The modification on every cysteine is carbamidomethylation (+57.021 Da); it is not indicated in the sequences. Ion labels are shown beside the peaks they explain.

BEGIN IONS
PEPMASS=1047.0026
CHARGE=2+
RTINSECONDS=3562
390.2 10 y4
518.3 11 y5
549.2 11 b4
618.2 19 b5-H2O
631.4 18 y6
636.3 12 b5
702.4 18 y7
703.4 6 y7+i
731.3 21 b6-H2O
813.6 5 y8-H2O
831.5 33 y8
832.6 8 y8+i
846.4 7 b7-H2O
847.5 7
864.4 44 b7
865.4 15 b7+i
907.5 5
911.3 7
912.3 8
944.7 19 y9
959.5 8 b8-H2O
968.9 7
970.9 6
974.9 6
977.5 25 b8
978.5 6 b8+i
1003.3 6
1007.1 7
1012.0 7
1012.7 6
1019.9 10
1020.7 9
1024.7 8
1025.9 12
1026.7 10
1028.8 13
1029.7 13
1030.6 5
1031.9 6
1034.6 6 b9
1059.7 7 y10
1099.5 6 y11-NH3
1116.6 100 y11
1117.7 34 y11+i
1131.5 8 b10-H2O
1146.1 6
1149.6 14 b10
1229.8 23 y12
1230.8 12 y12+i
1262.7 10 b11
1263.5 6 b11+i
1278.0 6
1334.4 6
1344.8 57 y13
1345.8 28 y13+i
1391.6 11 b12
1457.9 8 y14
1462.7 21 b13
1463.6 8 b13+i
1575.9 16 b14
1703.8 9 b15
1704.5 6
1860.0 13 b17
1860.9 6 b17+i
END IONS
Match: (+26)-EYDDSIDLGDIEALQGVSK
Estimated probability: 85%
Mods: an acetaldehyde adduct on the N-terminus; Calculated monoisotopic mass: 2091.9848 Da; Error: +2.8 ppm; Intensity explained: 79%; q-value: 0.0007; Protein: Zinc-dependent sulfurtransferase SufU (sufU, O32163); Protein positions: 103-121; Taxon: Bacillus subtilis; Measured neutral mass: 2091.991 Da

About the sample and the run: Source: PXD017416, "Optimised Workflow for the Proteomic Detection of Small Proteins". Derived from Bacillus subtilis subsp. subtilis str. 168. Conditions of this sample: strain: 168 trp+; material: cells (intracellular proteins); extract: Lys-C digest; method: LTQ Orbitrap Elite, CID. The experiment used CID for fragmentation. Fragment masses are of low resolution, good to about 0.5 m/z.